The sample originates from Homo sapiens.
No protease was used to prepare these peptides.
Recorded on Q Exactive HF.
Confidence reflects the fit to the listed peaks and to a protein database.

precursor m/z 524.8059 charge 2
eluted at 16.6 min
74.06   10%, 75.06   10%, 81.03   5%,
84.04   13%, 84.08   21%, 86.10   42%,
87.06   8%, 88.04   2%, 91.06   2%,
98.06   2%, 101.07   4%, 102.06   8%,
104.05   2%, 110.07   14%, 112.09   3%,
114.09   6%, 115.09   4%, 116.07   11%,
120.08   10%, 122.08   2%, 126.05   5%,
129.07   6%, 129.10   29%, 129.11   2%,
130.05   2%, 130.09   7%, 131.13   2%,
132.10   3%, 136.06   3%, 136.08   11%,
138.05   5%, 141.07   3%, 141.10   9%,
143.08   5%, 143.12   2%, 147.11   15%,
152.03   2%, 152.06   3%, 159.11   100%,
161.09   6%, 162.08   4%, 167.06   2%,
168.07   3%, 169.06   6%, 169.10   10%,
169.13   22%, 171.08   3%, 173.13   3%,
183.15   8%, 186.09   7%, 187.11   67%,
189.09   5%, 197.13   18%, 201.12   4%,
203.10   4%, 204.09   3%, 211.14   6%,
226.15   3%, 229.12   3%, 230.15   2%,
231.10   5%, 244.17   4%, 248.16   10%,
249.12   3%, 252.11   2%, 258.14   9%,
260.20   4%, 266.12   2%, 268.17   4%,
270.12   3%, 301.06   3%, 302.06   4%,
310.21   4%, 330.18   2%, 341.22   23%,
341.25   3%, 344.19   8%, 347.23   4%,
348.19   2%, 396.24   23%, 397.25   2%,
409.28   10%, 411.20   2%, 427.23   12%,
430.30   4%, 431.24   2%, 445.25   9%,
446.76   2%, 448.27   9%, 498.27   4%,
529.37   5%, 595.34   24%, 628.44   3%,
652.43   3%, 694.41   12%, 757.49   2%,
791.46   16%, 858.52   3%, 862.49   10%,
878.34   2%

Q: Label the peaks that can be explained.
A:
mz,ion
159.11,a2
187.11,b2
129.10,y1-18
595.34,y5
396.24,y7^2
84.08,imm. K-17
791.46,y7
147.11,y1
694.41,y6
248.16,y2
169.10,b2-18
120.08,imm. F
74.06,imm. T
258.14,b3
445.25,int PVFT
448.27,y4
344.19,int PVF
130.09,y1-17
347.23,y3
268.17,int VAP
330.18,int VFT-18
348.19,int VFT
230.15,a3

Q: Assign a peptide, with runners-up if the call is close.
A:
1. SVAPVFTVTK (0.99)

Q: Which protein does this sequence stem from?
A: Magnesium transporter MRS2 homolog, mitochondrial (MRS2, Q9HD23), residues 81 to 90.